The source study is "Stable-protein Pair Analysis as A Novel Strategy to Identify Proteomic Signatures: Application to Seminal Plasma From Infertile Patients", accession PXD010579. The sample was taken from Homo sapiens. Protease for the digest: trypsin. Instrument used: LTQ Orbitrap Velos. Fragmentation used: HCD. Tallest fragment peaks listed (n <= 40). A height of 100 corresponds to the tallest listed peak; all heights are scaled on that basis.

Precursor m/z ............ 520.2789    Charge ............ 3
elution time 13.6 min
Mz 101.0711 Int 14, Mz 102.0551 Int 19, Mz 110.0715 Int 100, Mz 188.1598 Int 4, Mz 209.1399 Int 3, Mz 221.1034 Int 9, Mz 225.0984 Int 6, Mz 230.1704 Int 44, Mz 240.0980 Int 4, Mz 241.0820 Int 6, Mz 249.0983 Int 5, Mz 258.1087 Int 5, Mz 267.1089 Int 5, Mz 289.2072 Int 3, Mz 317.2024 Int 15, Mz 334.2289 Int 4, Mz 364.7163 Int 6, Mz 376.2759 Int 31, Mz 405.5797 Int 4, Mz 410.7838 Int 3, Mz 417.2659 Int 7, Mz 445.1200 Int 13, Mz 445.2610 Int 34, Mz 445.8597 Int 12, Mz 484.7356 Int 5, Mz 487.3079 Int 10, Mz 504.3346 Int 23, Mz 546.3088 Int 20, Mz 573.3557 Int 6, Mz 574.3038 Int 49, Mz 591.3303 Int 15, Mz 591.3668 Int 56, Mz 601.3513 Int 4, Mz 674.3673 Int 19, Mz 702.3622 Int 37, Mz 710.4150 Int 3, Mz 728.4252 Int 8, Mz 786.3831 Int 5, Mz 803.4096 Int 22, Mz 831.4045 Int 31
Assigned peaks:
376.2759,y1+ +K[+229.1629]
504.3346,y2+ +Q
591.3668,y3+ +S
728.4252,y4+ +H
364.7163,y4++
317.2024,b1+ +[+229.1629]-S
445.2610,b2+ +Q
574.3038,b3+ +E
702.3622,b4+ +Q
831.4045,b5+ +E
484.7356,b6++ +H
487.3079,y2-NH3+
573.3557,y3-H2O+
710.4150,y4-H2O+
289.2072,a1+
417.2659,a2+
546.3088,a3+
674.3673,a4+
803.4096,a5+
225.0984,internal HS
240.0980,internal QE-H2O
249.0983,internal EH-H2O
258.1087,internal QE
267.1089,internal EH
101.0711,immonium Q
102.0551,immonium E
110.0715,immonium H
230.1704,intact tag
Suggested sequence: [+229.1629]-SQEQEHSQK[+229.1629] (firm, 99%)
Modifications: a TMT 6/10/11-plex tag on the N-terminus and a TMT 6/10/11-plex tag on K9
Calculated mass: 1557.8153 Da
Explained intensity: 88%
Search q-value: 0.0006
Protein: Semenogelin-1 (SEMG1, P04279)
Protein positions: 334-342
Order not fixed by the main ion series: none